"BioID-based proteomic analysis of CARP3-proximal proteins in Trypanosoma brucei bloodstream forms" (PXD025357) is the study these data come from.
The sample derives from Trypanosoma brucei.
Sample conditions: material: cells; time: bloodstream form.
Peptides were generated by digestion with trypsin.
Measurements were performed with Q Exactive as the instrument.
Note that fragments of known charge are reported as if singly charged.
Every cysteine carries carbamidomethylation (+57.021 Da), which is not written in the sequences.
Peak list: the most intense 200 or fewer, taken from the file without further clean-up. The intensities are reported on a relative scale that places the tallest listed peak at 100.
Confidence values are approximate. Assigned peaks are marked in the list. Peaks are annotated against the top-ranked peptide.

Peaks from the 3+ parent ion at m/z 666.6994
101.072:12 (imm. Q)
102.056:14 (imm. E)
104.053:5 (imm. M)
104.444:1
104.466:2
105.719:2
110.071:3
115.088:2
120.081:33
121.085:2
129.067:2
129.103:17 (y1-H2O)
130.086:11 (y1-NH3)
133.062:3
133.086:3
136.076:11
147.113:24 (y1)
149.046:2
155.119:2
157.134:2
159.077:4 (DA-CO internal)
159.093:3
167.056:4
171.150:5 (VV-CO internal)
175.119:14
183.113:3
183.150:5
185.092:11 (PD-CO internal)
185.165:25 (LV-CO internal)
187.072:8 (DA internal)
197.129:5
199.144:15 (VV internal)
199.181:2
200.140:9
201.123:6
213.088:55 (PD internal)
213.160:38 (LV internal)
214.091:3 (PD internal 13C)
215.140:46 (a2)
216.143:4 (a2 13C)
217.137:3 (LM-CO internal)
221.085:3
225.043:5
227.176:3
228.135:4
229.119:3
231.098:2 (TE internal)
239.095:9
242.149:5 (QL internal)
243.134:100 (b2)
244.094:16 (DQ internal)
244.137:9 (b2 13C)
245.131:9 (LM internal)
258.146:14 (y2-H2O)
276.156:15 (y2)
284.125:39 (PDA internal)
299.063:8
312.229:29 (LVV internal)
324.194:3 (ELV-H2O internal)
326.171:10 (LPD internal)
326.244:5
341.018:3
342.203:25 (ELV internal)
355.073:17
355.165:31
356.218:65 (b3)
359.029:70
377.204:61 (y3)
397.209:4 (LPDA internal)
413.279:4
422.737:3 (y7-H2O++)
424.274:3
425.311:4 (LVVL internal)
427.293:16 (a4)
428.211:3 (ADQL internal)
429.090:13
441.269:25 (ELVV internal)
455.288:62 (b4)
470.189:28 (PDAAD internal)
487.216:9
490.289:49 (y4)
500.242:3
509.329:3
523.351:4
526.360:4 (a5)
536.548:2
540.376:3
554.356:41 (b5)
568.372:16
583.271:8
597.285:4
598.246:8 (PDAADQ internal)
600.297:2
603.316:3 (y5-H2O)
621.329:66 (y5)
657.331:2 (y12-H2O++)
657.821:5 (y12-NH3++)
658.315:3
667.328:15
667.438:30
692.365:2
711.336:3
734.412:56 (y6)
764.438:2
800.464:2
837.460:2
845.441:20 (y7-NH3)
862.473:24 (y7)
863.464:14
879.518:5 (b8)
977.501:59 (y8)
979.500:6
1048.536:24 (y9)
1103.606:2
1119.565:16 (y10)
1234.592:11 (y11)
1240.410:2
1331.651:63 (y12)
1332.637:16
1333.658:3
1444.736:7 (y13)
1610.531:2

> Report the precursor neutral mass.
1997.076 Da; that is (m/z − 1.00728) times 3.

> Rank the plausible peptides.
LELVVLPDAADQLMLTEK
Match confidence: high

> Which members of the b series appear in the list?
b2, b3, b4, b5 and b8.

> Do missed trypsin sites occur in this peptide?
Missed sites: 0.

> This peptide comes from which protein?
Esag5 (BES15S04, G1CRN4), residues 247 to 264.

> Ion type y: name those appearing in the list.
y1, y2, y3, y4, y5, y6, y7, y8, y9, y10, y11, y12 and y13.